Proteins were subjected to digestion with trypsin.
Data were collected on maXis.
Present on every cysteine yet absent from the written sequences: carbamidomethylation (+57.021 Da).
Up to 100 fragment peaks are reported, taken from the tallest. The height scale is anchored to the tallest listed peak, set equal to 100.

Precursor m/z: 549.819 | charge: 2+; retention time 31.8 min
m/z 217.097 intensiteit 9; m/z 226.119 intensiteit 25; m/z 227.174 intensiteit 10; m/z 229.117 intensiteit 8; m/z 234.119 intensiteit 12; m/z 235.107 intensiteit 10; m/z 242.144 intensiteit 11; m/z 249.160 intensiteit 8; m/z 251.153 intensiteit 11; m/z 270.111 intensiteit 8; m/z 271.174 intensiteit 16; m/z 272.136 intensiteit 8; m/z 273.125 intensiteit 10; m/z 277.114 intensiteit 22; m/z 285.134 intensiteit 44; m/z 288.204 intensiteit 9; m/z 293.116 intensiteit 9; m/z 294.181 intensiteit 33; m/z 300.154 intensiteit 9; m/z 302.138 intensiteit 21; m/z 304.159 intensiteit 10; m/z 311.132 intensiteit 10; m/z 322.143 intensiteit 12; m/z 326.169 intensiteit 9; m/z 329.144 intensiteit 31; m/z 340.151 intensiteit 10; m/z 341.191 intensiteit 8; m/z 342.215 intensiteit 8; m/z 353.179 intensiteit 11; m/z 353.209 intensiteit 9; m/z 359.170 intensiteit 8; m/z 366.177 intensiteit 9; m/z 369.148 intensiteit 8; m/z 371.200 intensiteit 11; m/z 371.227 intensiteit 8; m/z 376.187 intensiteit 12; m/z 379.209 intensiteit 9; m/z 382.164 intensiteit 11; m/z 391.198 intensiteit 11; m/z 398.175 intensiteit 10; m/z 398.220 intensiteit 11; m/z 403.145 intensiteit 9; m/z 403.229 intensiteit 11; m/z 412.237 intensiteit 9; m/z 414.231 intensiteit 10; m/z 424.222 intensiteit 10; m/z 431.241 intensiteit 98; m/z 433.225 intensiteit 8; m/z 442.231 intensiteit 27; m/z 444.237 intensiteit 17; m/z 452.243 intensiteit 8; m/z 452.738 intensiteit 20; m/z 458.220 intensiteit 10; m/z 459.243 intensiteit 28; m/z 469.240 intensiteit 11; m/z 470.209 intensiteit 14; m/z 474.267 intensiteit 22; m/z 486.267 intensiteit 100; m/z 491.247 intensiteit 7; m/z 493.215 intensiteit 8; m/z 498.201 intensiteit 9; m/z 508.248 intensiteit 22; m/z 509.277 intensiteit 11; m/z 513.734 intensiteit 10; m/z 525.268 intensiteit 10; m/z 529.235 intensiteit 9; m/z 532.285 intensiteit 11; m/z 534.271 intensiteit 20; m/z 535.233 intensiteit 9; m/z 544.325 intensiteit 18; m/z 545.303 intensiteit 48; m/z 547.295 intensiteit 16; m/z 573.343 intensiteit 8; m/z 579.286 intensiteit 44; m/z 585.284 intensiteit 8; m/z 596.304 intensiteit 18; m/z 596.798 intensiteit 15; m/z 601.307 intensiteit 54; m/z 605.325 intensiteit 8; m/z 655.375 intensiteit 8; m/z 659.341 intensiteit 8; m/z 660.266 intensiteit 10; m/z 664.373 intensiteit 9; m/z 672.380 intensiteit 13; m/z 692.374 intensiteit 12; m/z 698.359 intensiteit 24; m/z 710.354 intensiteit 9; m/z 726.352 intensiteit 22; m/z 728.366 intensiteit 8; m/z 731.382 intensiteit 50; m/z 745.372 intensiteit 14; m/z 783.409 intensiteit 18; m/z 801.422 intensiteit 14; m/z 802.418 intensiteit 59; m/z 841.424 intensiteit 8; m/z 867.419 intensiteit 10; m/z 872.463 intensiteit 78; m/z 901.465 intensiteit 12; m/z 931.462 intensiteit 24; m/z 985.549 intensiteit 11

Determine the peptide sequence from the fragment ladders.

The precursor sits at m/z 549.819 with charge 2+, so the neutral mass is 1097.623 Da.

Starting from water plus a proton (19.018), the y series reads from the C-terminus:
y2 294.181: +275.163 = tentatively F + K, order unknown
y3 431.241: +137.060 = H
y4 544.325: +113.084 = L/I
y5 672.380: +128.055 = Q
y6 801.422: +129.042 = E
y7 872.463: +71.041 = A
y8 985.549: +113.086 = L/I
Last y -> MH+ (whole peptide): 113.08 = L/I

The steps fix LLAEQLH[gap 275.163], where a mass stands for residues that they leave open. I and L are not distinguished.

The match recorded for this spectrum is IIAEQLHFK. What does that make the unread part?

FK accounts for the 275.163 gap (calc. 275.163).
The peptide's calculated mass is 1097.623 Da.

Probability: 0.99
Matched peaks: b2 = 227.17 | y2 = 294.18 | b7^2+ = 403.23 | y3 = 431.24 | y4 = 544.33 | y5 = 672.38 | y6-H2O = 783.41 | y6 = 801.42 | y7 = 872.46 | y8 = 985.55